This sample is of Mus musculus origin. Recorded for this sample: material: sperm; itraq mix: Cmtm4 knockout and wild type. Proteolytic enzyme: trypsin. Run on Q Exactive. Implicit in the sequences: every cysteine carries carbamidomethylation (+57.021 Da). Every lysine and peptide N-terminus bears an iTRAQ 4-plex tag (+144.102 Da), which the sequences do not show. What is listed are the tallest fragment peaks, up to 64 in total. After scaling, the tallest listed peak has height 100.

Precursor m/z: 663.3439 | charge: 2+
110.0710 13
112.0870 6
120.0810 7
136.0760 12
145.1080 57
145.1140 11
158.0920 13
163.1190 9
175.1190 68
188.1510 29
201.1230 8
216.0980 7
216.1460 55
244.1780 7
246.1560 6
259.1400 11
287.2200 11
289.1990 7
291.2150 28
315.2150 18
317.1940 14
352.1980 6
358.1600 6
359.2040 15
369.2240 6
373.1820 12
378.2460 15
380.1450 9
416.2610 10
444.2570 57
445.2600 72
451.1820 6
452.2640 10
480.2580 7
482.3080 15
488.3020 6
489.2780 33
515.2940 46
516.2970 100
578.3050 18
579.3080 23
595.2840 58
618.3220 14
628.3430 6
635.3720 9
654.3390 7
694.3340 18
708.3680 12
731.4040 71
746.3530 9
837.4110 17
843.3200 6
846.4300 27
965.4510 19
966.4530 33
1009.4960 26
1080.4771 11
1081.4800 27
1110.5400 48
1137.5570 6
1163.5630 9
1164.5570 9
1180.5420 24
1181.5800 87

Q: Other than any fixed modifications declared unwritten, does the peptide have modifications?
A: None to report.

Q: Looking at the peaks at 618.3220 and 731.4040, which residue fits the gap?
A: That is a gap of 113.0820, so it matches leucine or isoleucine (L/I) (residue mass 113.0841).

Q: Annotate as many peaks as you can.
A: 175.1190 (y1 +R), 489.2780 (y4 +VNT), 618.3220 (y5 +E), 731.4040 (y6 +I), 846.4300 (y7 +D), 1009.4960 (y8 +Y), 1110.5400 (y9 +T), 216.1460 (b1 +A), 317.1940 (b2 +T), 480.2580 (b3 +Y), 595.2840 (b4 +D), 708.3680 (b5 +I), 837.4110 (b6 +E), 158.0920 (y1-NH3), 259.1400 (y2-NH3), 373.1820 (y3-NH3), 188.1510 (a1), 289.1990 (a2), 452.2640 (a3), 654.3390 (parent-H2O++), 358.1600 (int DIE), 380.1450 (int TYD), 112.0870 (immonium R-NH3), 136.0760 (immonium Y), 145.1080 (cleaved tag)

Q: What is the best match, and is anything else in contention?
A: ATYDIEVNTR (prob. 99%)

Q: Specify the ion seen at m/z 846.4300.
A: m/z 846.4300 is identified as y7, representing the last 7 residues (DIEVNTR), charge 1+.